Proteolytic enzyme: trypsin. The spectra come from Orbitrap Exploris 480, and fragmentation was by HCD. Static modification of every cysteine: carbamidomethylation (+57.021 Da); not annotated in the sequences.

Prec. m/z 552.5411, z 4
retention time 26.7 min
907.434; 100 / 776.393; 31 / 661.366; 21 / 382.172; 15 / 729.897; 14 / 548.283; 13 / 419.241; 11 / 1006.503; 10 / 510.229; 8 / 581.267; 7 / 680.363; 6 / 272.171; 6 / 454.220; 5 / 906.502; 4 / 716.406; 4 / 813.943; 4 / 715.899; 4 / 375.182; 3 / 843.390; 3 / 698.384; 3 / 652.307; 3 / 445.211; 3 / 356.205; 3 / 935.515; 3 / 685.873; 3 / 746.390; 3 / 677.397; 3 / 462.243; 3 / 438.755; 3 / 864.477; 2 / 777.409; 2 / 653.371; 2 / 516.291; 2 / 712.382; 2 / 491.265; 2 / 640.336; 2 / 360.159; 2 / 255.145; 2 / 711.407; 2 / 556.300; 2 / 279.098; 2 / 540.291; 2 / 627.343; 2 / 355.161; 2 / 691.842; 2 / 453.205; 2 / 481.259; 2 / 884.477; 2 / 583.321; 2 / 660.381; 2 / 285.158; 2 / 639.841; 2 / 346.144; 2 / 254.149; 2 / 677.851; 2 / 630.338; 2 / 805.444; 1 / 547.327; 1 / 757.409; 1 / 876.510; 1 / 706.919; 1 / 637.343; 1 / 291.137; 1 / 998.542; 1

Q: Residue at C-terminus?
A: Histidine [H].

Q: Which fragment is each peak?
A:
254.149: int GVP
291.137: y6^2
355.161: int GAPE
375.182: y8^2
382.172: y3
419.241: int LPHA
453.205: y4
462.243: int PHAGV
510.229: y5
548.283: prec-17^4
581.267: y6
627.343: b6
652.307: y7
680.363: b13^2
698.384: b7
729.897: b14^2
813.943: b16^2

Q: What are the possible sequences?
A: AKQDLAAWLPHAGVPAAGAPEH [very high, 99%]

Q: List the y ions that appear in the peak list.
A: y3, y4, y5, y6, y7 and y8.

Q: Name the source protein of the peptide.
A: Methylenetetrahydrofolate--tRNA-(uracil-5-)-methyltransferase TrmFO (trmFO, Q9S449), residues 430 to 451.